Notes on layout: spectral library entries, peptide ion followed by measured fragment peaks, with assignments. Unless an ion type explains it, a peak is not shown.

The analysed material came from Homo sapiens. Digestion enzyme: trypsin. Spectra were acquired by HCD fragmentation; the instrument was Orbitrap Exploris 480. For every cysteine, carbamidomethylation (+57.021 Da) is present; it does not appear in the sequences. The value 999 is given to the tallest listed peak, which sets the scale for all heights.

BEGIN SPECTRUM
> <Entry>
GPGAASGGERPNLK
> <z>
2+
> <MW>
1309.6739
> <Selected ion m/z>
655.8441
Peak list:
{127.087, 290} <a2>
{129.102, 110} <y1-H2O>
{147.113, 148} <y1>
{155.082, 261} <b2>
{212.103, 296} <b3>
{226.120, 61} <PGA internal>
{255.145, 429} <a4>
{283.140, 366} <b4>
{297.155, 69} <PGAA internal>
{326.184, 224} <a5>
{354.178, 321} <b5>
{423.200, 106} <b6-H2O>
{441.207, 69} <b6>
{471.294, 125} <y4>
{514.779, 141} <y10^2>
{550.296, 120} <y11^2>
{578.807, 188} <y12^2>
{582.792, 109} <b13^2>
{646.842, 277} <precursor-H2O^2>
{647.334, 179} <precursor-NH3^2>
{813.454, 104} <y7>
{840.400, 122} <b10>
{870.481, 490} <y8>
{940.478, 89} <y9-NH3>
{957.512, 989} <y9>
{1010.531, 60} <y10-H2O>
{1028.549, 999} <y10>
{1051.487, 73} <b12>
{1099.588, 113} <y11>
{1156.599, 401} <y12>
{1164.582, 119} <b13>
END SPECTRUM
Chance of being right: 99%

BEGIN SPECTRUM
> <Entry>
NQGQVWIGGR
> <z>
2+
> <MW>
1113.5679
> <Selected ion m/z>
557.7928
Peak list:
{175.119, 118} <y1>
{226.083, 210} <b2-NH3>
{232.141, 44} <y2>
{243.109, 313} <b2>
{283.105, 69} <b3-NH3>
{289.163, 303} <y3>
{300.131, 75} <b3>
{402.247, 215} <y4>
{411.163, 44} <b4-NH3>
{428.187, 68} <b4>
{527.256, 60} <b5>
{588.327, 643} <y5>
{687.395, 371} <y6>
{815.457, 156} <y7>
{872.476, 999} <y8>
END SPECTRUM
Chance of being right: 99%